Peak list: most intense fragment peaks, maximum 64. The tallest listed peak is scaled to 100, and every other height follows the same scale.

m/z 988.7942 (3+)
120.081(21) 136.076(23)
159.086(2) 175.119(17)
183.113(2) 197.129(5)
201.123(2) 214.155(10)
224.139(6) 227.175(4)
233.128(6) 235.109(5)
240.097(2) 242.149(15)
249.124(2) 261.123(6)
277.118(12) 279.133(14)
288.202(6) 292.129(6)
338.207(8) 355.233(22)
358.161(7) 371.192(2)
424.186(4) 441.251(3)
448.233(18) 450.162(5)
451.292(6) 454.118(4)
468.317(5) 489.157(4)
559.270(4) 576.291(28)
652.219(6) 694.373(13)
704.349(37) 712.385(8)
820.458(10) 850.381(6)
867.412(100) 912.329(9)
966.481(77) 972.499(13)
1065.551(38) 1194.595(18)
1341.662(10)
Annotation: y1 +R 175.12 | y2 +L 288.20 | y3 +C(+57.02) 448.23 | y4 +Q 576.29 | y5 +Q 704.35 | y6 +Y 867.41 | y7 +V 966.48 | y8 +V 1065.55 | y9 +E 1194.60 | y10 +F 1341.66 | b2 +QL 242.15 | b3 +I 355.23 | b4 +I 468.32 | b6 +ED 712.39 | b8 +PY 972.50 | y4-NH3 559.27 | y6-NH3 850.38 | b2-H2O 224.14 | b3-NH3 338.21 | b4-NH3 451.29 | b6-H2O 694.37 | a2 214.16 | LI internal 227.18 | PY-CO internal 233.13 | FE-CO internal 249.12 | PY internal 261.12 | FE internal 277.12 | YQ internal 292.13 | IED internal 358.16 | PYY internal 424.19 | YGND internal 450.16 | immonium F 120.08 | immonium Y 136.08
Suggested sequence: QLIIEDPYYGNDSDFEVVYQQC(+57.02)LR
P(correct): 99%
Mods: carbamidomethylation on C22
Calculated mass: 2963.3647 Da
Protein's organism: Mus musculus
Observed mass: 2963.361 Da
Order not fixed by the main ion series: Q1-L2, E5-D6, P7-Y8, Y9-D14

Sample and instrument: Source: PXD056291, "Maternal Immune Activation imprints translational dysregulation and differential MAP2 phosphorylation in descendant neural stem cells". The specimen is from Mus musculus. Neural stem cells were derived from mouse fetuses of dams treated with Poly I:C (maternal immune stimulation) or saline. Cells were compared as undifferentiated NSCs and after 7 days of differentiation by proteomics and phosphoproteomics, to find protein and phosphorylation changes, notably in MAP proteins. Recorded for this sample: material: neural stem cell line from fetal forebrain. Proteolysis: trypsin. Instrument used: Q Exactive.